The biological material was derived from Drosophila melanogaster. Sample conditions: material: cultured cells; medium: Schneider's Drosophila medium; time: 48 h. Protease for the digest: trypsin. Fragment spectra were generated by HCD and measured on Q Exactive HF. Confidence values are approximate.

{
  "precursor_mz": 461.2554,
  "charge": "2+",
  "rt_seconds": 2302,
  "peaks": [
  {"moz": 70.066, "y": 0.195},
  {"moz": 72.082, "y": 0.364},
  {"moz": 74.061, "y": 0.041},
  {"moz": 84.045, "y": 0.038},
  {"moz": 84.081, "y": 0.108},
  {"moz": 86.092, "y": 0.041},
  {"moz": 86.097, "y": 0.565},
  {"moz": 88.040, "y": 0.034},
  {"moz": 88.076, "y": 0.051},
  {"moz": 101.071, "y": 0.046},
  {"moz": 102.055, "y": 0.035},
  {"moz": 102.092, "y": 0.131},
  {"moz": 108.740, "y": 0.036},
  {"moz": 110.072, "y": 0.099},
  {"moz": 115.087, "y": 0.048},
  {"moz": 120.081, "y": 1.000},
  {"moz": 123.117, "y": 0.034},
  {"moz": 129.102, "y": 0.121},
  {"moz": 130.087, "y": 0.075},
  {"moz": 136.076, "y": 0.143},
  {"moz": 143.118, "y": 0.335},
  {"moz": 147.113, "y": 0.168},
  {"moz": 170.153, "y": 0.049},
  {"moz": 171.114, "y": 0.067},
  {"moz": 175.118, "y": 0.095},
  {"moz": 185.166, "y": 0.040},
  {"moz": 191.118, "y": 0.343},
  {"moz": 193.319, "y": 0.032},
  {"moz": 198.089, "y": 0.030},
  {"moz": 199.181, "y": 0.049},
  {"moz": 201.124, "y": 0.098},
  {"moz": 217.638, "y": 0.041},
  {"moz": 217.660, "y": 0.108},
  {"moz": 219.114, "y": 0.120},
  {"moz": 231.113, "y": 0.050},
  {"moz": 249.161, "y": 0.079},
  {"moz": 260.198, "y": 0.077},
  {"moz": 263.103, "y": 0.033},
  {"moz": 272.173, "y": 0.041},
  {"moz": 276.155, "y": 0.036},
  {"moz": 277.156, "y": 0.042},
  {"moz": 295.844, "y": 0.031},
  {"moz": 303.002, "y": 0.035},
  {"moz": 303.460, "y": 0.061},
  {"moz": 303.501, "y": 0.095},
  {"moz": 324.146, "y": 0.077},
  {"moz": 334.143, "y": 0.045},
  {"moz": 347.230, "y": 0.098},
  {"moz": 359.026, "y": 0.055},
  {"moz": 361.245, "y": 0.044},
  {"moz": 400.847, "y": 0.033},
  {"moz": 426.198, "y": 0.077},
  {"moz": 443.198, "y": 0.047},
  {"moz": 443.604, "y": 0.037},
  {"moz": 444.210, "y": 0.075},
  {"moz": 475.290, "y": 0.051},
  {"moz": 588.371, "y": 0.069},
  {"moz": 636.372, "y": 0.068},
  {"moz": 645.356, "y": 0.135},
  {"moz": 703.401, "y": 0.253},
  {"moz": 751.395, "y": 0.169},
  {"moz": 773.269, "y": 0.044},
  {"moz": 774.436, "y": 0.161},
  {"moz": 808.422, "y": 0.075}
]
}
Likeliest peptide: FADIQSIK - secure
Elemental formula: C42H68N10O13
Error: -0.5 ppm
Share of listed intensity explained: 51%
Protein: Proteasome subunit beta type-4 (Prosbeta7, Q9VNA5)
Location: 106-113
Taxon: Drosophila melanogaster
Measured neutral mass: 920.496 Da
Specificity: one end was not made by the enzyme
Residues the ladder does not order: none
Fragment annotation: Q-NH3 immonium (84.045), K-NH3 immonium (84.081), L/I immonium (86.097), D immonium (88.040), Q immonium (101.071), F immonium (120.081), y1-H2O (129.102), y1-NH3 (130.087), y1 (147.113), a2 (191.118), internal SI (201.124), b2 (219.114), y2 (260.198), b3 (334.143), y3 (347.230), internal DIQS (444.210), y4 (475.290), y5 (588.371), y6 (703.401), y7 (774.436)